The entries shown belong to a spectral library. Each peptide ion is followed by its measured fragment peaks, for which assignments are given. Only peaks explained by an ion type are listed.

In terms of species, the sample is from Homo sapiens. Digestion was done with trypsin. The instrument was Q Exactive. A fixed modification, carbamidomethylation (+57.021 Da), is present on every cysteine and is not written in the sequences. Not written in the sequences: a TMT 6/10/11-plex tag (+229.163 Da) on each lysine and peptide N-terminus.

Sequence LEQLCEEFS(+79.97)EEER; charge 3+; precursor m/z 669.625
{112.087, 56} = imm(R-NH3)
{120.081, 376} = imm(F)
{133.043, 213} = imm(C(cam))
{158.092, 63} = y1-NH3
{175.119, 236} = y1
{230.170, 211} = intact tag
{262.086, 52} = CE-CO internal
{290.080, 101} = CE internal
{304.161, 213} = y2
{315.259, 75} = a1
{343.253, 253} = b1
{433.204, 165} = y3
{444.302, 150} = a2
{472.296, 552} = b2
{544.238, 56} = y4-H2O
{562.247, 71} = y4
{572.360, 210} = a3
{600.355, 999} = b3
{631.266, 203} = y5-H3PO4
{685.445, 93} = a4
{713.438, 247} = b4
{778.337, 286} = y6-H3PO4
{873.466, 70} = b5
{876.319, 51} = y6
{907.377, 119} = y7-H3PO4
{1036.423, 147} = y8-H3PO4
Certainty: high

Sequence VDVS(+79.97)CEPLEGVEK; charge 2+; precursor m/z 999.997
{183.149, 106} = PL-CO internal
{211.143, 91} = PL internal
{230.170, 999} = intact tag
{301.243, 214} = a1
{329.238, 206} = b1
{340.186, 30} = EPL internal
{376.275, 362} = y1
{397.208, 35} = PLEG internal
{444.264, 676} = b2
{487.305, 31} = y2-H2O
{505.317, 214} = y2
{515.338, 59} = a3
{543.332, 110} = b3
{604.384, 65} = y3
{612.354, 101} = b4-H3PO4
{661.406, 322} = y4
{772.379, 67} = b5-H3PO4
{790.451, 103} = y5
{901.426, 217} = b6-H3PO4
{951.005, 291} = p-H3PO4^2
{982.576, 38} = y7-H2O
{1111.566, 36} = b8-H3PO4
{1129.631, 31} = y8
{1240.599, 78} = b9-H3PO4
{1297.627, 35} = b10-H3PO4
{1358.680, 48} = y10-H3PO4
{1457.750, 62} = y11-H3PO4
{1572.775, 39} = y12-H3PO4
Certainty: high